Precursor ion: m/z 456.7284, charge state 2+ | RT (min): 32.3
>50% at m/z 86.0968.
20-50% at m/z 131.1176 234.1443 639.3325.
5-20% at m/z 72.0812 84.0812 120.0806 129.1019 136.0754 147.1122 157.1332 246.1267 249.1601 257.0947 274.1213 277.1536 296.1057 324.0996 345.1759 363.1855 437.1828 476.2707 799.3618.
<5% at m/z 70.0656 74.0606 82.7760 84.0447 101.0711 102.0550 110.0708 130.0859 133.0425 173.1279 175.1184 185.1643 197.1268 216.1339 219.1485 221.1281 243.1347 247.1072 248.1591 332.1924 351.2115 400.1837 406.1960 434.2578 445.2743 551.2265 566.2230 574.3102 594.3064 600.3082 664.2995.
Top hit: LC(cam)YLESK
Confidence: confident, 99%
Runners-up: nothing close
Modified residues: carbamidomethylation on C2; Calculated monoisotopic mass: 911.4423 Da; Precursor error: -0.0 ppm; Backbone bonds with an ion: 6 of 6; Taxon: Nasonia vitripennis; Precursor neutral mass: 911.442 Da; Order taken from the database: none
Explained peaks: 147.11 = y1 +K, 234.14 = y2 +S, 363.19 = y3 +E, 476.27 = y4 +L, 639.33 = y5 +Y, 799.36 = y6 +C(cam), 400.18 = y6^2, 274.12 = b2 +LC(cam), 437.18 = b3 +Y, 129.10 = y1-18, 130.09 = y1-17, 216.13 = y2-18, 345.18 = y3-18, 246.13 = a2, 243.13 = LE internal, 249.16 = YL-28 internal, 277.15 = YL internal, 296.11 = C(cam)Y-28 internal, 324.10 = C(cam)Y internal, 406.20 = YLE internal, 566.22 = C(cam)YLE internal, 84.04 = imm(E-18), 84.08 = imm(K-17), 86.10 = imm(L/I), 102.06 = imm(E), 133.04 = imm(C(cam)), 136.08 = imm(Y)

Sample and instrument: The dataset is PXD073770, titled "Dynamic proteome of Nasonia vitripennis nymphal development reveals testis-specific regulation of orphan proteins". The material is from Nasonia vitripennis. Peptides were produced with trypsin as the protease. Mass spectrometer used: Q Exactive HF.